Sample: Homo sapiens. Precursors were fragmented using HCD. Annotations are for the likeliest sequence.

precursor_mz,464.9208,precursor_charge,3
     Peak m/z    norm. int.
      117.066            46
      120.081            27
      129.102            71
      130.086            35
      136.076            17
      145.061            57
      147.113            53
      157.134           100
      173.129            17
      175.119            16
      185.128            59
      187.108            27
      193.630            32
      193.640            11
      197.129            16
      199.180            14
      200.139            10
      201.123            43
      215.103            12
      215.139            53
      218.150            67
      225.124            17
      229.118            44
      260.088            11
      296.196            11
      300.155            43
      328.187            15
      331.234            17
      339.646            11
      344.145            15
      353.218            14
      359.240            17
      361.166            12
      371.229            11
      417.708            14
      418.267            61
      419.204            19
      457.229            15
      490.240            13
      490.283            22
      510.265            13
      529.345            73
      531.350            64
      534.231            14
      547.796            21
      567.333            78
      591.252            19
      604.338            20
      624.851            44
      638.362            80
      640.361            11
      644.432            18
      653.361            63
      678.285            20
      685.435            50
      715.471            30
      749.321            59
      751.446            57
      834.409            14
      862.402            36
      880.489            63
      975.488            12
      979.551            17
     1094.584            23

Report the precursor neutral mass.
1391.741 Da, where the mass equals 3 times (m/z − 1.00728).

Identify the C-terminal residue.
Residue: lysine (K).

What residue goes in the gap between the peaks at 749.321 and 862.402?
Gap: 113.081 | Match: leucine or isoleucine (L/I) | Residue mass: 113.084

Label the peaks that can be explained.
a2 117.066
F immonium 120.081
y1-H2O 129.102
y1-NH3 130.086
b2 145.061
y1 147.113
int AL-CO 157.134
int AL 185.128
y2-H2O 200.139
y2-NH3 201.123
y2 218.150
b3 260.088
int N(+0.98)AL 300.155
y3 331.234
b6(2+) 339.646
y4 418.267
int DFR 419.204
int FRN(+0.98)A 490.240
y5 531.350
int DFRN(+0.98) 534.231
y10(2+) 567.333
y11(2+) 624.851
y6 644.432
y12(2+) 653.361
b6 678.285
y7 715.471
b7 749.321
a8 834.409
b8 862.402
b9 975.488

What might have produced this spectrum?
SGDFRN(+0.98)ALLSLAK [0.99]

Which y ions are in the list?
y1, y2, y3, y4, y5, y6, y7, y10, y11 and y12.

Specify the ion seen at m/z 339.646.
At m/z 339.646: b6(2+), corresponding to the first 6 residues (SGDFRN), charge 2+.